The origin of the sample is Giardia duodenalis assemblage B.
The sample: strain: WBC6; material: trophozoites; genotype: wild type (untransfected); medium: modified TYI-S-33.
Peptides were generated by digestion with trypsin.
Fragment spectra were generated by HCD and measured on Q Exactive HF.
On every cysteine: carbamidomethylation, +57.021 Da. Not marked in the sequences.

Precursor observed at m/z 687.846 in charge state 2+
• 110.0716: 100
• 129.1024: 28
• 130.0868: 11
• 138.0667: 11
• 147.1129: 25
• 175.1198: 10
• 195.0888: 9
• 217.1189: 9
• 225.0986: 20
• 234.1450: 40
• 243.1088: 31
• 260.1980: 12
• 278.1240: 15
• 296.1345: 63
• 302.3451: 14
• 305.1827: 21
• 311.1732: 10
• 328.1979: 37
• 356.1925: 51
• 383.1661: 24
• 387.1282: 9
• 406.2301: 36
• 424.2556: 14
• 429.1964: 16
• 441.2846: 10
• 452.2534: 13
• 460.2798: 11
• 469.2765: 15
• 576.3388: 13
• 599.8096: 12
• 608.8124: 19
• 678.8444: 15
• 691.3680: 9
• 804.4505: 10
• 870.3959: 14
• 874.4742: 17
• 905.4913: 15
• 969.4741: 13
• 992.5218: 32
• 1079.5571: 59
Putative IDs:
1) TGHSSTLDAVTASK | 99%
Chemical formula: C56H95N17O23 | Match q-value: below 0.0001 | Neutral mass: 1373.677 Da | Order not shown by the fragments: T1-G2
Ion assignments: 110.0716 [imm(H)] | 296.1345 [b3+] | 1079.5571 [y11+] | 234.1450 [y2+] | 406.2301 [y4+] | 992.5218 [y10+] | 129.1024 [y1-H2O+] | 147.1129 [y1+] | 383.1661 [b4+] | 305.1827 [y3+] | 225.0986 [int. HS] | 608.8124 [y12++] | 278.1240 [b3-H2O+] | 678.8444 [parent-H2O++] | 905.4913 [y9+] | 870.3959 [b9+] | 969.4741 [b10+] | 576.3388 [y6+] | 599.8096 [y12-H2O++] | 130.0868 [y1-NH3+] | 804.4505 [y8+] | 217.1189 [y2-NH3+] | 691.3680 [y7+] | 195.0888 [int. GH]